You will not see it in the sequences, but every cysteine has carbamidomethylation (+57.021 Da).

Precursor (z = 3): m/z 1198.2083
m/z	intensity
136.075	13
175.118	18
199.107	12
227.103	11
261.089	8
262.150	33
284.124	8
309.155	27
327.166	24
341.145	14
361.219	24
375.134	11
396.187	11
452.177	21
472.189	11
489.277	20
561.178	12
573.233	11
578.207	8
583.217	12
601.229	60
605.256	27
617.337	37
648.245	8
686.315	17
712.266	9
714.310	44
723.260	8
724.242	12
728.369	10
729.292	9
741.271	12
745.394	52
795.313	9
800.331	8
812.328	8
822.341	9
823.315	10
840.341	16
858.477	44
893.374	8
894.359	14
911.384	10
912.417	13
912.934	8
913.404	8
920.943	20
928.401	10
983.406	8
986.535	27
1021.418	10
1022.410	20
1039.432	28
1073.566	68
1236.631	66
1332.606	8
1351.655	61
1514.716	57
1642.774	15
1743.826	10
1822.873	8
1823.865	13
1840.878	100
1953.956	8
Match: MGSMGNYVAQPEGGMEIPTQYDYSQLQQQVSR (99%)
Mass error: -1.1 ppm | Bonds covered: 20 of 31 | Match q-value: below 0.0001 | Taxon: Toxoplasma gondii | Precursor neutral mass: 3591.603 Da | Order not fixed by the main ion series: M1-N6, A9-Q10, P11-E16
Fragment ions: 1840.878 = y15+; 1073.566 = y9+; 1236.631 = y10+; 1351.655 = y11+; 601.229 = internal PEGGME; 1514.716 = y12+; 745.394 = y6+; 858.477 = y7+; 617.337 = y5+; 262.150 = y2+; 1039.432 = b10+; 605.256 = internal PTQYD; 986.535 = y8+; 309.155 = internal PTQ-H2O; 327.166 = internal PTQ; 361.219 = y3+; 489.277 = y4+; 1022.410 = b10-NH3+; 920.943 = y15++; 175.118 = y1+; 840.341 = b8+; 1642.774 = y13+; 341.145 = internal PEGG; 1823.865 = y15-NH3+; 136.075 = Y immonium; 741.271 = b7+; 724.242 = b7-NH3+; 561.178 = b6-NH3+; 199.107 = internal PT; 227.103 = internal PE; 472.189 = internal PEGGM; 375.134 = internal EGGM; 1743.826 = y14+; 823.315 = b8-NH3+; 728.369 = y6-NH3+; 1021.418 = b10-H2O+; 1953.956 = y16+; 284.124 = internal PEG; 723.260 = b7-H2O+; 1822.873 = y15-H2O+; 578.207 = b6+; 261.089 = internal ME

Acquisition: Sample species: Toxoplasma gondii ME49. Recorded for this sample: strain: ME49; extract: in-gel tryptic digest. Proteolysis was carried out with trypsin. The mass spectrometer used for acquisition was Orbitrap Eclipse.